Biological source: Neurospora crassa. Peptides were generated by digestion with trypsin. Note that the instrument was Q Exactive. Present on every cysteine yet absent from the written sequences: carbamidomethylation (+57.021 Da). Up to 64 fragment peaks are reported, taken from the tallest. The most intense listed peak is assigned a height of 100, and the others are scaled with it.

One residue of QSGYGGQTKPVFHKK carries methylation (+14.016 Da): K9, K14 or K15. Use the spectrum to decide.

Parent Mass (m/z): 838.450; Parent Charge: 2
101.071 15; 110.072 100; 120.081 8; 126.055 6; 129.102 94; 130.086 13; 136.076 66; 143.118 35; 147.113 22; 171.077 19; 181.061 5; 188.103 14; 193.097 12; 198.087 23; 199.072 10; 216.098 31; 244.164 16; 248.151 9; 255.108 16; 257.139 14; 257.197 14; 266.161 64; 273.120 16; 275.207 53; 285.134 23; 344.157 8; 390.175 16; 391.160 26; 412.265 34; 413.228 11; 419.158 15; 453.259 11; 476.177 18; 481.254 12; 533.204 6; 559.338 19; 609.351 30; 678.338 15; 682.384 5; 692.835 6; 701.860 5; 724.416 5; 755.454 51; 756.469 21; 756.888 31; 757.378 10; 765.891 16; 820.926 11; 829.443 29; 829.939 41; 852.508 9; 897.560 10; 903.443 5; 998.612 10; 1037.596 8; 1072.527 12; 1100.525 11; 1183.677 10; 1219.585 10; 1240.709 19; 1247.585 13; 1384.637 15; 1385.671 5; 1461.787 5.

Modification at K9 explains y2 at 275.207, y3 at 412.265 and y6 at 755.454; modification at K14 does not. The observation of y2 at 275.207, y3 at 412.265 and y6 at 755.454 is consistent with K9 and inconsistent with K15. site: K9 | peptide: QSGYGGQTK[Methyl]PVFHKK.

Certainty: probable, 90%
Peak labels: H immonium (110.072) | y1-H2O (129.102) | Y immonium (136.076) | internal HK (266.161) | y2 (275.207) | y6 (755.454) | precursor-NH3 2+ (829.939) | y3 (412.265) | b14-NH3 2+ (756.888) | b2 (216.098) | internal PVFHK (609.351) | precursor-H2O 2+ (829.443) | b2-H2O (198.087) | internal FH (285.134) | y1 (147.113) | y11 (1240.709) | y4 (559.338) | b5-NH3 (476.177) | internal TK[Methyl] (244.164) | b3-H2O (255.108) | b3 (273.120) | a1 (101.071) | b4-NH3 (419.158) | b13-NH3 (1384.637) | y2-H2O (257.197) | internal FH-CO (257.139) | a2 (188.103) | b12-NH3 (1247.585) | y1-NH3 (130.086) | internal PVFH (481.254) | b11-NH3 (1100.525) | internal FHK (413.228) | y8 (998.612) | b2-NH3 (199.072) | y10 (1183.677) | y7 (897.560) | F immonium (120.081) | internal GGQT (344.157) | b13-NH3 2+ (692.835) | b6-NH3 (533.204) | b9-H2O (903.443)